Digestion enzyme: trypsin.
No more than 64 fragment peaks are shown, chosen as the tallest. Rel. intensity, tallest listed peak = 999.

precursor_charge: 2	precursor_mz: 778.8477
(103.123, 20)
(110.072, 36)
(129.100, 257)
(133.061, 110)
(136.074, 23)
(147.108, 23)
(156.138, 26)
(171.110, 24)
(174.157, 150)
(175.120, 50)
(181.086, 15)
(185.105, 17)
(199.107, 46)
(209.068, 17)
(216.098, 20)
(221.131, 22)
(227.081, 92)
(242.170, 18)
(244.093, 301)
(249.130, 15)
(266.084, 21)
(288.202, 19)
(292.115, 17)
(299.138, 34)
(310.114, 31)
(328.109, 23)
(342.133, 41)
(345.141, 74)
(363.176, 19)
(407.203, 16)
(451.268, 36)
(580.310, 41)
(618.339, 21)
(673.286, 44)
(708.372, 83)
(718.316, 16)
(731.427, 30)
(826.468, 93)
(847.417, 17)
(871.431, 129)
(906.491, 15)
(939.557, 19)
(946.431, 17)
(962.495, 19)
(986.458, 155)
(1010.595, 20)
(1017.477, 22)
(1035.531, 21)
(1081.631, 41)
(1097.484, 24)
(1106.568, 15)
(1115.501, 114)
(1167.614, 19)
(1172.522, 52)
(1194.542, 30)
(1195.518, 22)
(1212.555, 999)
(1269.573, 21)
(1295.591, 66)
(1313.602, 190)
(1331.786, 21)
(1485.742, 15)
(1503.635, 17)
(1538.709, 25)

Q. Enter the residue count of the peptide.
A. Residues: 12.

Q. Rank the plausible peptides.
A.
1. DQTPEDYQEYLR (confident, 99%)

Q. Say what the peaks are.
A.
- 175.120: y1
- 288.202: y2
- 451.268: y3
- 580.310: y4
- 708.372: y5
- 871.431: y6
- 986.458: y7
- 1115.501: y8
- 1212.555: y9
- 1313.602: y10
- 244.093: b2
- 345.141: b3
- 1097.484: y8-H2O
- 1194.542: y9-H2O
- 1195.518: y9-NH3
- 1295.591: y10-H2O
- 216.098: a2
- 199.107: internal-TP
- 342.133: internal-PED
- 136.074: Y immonium

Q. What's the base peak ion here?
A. m/z 1212.555: y9, the last 9 residues (PEDYQEYLR), charge 1+.